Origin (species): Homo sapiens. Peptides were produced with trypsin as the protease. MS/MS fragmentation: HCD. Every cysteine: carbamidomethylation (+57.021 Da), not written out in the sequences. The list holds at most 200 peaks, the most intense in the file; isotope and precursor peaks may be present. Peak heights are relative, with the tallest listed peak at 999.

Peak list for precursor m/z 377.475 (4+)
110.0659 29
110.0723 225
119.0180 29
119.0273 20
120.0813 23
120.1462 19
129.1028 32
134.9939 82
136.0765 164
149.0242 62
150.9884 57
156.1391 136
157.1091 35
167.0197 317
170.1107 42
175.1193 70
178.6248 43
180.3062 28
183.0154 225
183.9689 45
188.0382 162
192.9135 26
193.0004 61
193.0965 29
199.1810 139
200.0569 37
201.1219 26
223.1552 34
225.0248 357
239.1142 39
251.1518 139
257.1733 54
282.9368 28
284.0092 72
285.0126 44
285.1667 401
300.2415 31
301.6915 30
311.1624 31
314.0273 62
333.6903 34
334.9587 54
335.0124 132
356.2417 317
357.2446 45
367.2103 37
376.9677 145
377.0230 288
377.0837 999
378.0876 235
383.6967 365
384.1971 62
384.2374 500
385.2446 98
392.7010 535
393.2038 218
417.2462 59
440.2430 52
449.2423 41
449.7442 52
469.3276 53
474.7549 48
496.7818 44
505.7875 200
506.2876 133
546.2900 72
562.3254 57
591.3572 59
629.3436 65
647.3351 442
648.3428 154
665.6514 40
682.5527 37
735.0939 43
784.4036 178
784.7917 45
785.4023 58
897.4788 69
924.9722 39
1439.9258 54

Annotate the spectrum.
110.0723 Imm-H, 157.1091 y1-H2O, 175.1193 y1, 223.1552 internal LH-CO, 239.1142 internal HT, 251.1518 internal LH, 257.1733 a2, 285.1667 b2, 356.2417 a3, 357.2446 a3+i, 367.2103 b3-NH3, 383.6967 y6-H2O(2+), 384.1971 y6-H2O(2+)+i, 384.2374 b3, 385.2446 b3+i, 392.7010 y6(2+), 393.2038 y6(2+)+i, 417.2462 y3, 440.2430 y7-H2O(2+), 449.2423 y7(2+), 496.7818 y8-H2O(2+), 505.7875 y8(2+), 506.2876 y8(2+)+i, 546.2900 y4, 562.3254 y9(2+), 647.3351 y5, 648.3428 y5+i, 784.4036 y6, 785.4023 y6+i, 897.4788 y7

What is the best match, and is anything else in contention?
* RQVILLHTELER [high]

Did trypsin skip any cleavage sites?
1 skipped, after R1.

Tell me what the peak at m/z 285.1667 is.
mz=285.1667; ion=b2; description=the first 2 residues (RQ), charge 1+